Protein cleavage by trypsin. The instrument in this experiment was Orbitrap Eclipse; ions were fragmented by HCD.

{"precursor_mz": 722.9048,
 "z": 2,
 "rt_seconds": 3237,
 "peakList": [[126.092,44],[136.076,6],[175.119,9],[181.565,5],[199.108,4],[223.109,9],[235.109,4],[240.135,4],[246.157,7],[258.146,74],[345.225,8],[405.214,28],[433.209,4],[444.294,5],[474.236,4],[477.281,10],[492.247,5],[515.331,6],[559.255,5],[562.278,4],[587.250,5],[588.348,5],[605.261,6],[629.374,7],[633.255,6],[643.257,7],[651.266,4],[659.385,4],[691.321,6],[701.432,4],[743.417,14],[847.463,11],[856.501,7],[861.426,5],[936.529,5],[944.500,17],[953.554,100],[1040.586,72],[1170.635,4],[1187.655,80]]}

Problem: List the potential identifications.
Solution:
* SK[+42.0106]FSPLNNAVVAR - 95%

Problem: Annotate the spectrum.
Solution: 175.119 y1, 246.157 y2, 345.225 y3, 444.294 y4, 515.331 y5, 629.374 y6, 743.417 y7, 856.501 y8, 953.554 y9, 477.281 y9^2, 1040.586 y10, 1187.655 y11, 258.146 b2, 405.214 b3, 492.247 b4, 936.529 y9-NH3, 1170.635 y11-NH3, 240.135 b2-H2O, 474.236 b4-H2O, 235.109 internal-FS, 126.092 imm. K(ac)-NH3